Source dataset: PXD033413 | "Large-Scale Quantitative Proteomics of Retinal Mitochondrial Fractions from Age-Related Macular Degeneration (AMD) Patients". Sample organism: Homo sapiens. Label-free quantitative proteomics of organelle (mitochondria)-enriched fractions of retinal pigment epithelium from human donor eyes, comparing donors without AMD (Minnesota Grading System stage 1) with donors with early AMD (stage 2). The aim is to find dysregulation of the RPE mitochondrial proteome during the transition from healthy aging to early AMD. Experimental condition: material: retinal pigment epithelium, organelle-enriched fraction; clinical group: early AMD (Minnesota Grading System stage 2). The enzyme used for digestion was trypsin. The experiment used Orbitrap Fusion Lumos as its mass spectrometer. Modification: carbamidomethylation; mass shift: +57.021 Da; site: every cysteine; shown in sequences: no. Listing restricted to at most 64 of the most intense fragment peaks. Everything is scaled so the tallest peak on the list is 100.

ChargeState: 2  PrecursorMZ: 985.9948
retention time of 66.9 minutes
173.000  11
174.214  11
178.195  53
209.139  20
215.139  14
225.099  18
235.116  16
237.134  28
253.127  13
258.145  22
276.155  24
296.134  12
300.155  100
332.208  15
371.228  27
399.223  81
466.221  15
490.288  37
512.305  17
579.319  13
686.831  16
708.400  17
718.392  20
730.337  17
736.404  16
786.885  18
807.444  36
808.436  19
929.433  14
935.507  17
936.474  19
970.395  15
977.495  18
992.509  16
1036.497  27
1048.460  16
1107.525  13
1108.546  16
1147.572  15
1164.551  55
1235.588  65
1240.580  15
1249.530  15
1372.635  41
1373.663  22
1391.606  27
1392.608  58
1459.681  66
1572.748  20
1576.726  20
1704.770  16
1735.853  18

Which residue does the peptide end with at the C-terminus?
The residue is lysine (K).

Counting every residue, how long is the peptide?
19 residues.

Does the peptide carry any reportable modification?
No, none to report.

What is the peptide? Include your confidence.
- ADLVISHAGAGSCLETLEK (99%)

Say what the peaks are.
b3+ = 300.155, b4+ = 399.223, y14+ = 1459.681, y12+ = 1235.588, y11+ = 1164.551, y13+ = 1372.635, y4+ = 490.288, b8+ = 807.444, y3-H2O+ = 371.228, y9+ = 1036.497, y2+ = 276.155, y2-H2O+ = 258.145, y15+ = 1572.748, b7-H2O+ = 718.392, y15++ = 786.885, precursor-NH3++ = 977.495, int(SH) = 225.099, a7+ = 708.400, b5+ = 512.305, b10+ = 935.507, y14++ = 730.337, b7+ = 736.404, y13++ = 686.831, b11+ = 992.509, int(TL) = 215.139, y10+ = 1107.525, int(SHA) = 296.134

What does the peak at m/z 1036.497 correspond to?
mz=1036.497; ion=y9+; description=the last 9 residues (GSCLETLEK), charge 1+